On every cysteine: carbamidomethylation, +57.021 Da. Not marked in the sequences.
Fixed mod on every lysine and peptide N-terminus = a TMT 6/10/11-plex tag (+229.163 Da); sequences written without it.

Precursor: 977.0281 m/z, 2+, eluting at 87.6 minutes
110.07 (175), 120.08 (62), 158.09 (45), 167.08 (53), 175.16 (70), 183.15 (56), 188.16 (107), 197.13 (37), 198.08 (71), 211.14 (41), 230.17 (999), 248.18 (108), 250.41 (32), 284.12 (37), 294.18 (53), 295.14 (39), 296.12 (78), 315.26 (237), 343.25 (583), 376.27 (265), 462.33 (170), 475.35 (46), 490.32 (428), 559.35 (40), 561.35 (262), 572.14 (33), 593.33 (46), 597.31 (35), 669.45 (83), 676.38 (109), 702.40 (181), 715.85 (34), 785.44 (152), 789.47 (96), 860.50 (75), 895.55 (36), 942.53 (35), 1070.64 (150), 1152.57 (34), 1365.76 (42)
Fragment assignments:
120.08: immonium F
183.15: internal PL-CO
211.14: internal PL
230.17: whole tag
315.26: a1
343.25: b1
376.27: y1
462.33: a2
490.32: b2
561.35: y3
676.38: y4
702.40: b4
785.44: b5-H3PO4
789.47: y5
860.50: y6
1070.64: y8
1365.76: b11-H3PO4
Peptide candidates:
1) LFPDT[Phospho]PLALDANK (confidence 99%)
PTMs: phosphorylation on T5
Formula: C81[13C]8H144N17[15N]2O27P
Calculated monoisotopic mass: 1952.0426 Da
Precursor error: -0.5 ppm
Matched intensity: 75%
Bonds covered: 9 of 12
Protein match: Interleukin enhancer-binding factor 3 (ILF3, Q12906)
Residues: 588-600
Neutral mass: 1952.042 Da
Order not shown by the fragments: P3-D4, P6-L7, A11-N12

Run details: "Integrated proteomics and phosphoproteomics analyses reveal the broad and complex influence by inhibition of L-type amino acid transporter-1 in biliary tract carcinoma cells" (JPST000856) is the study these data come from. The sample was sourced from Homo sapiens. The sample: strain: KKU-213; material: biliary tract cancer cells; extract: IMAC phosphopeptide enrichment. The proteins were cleaved with trypsin. Spectra from Q Exactive.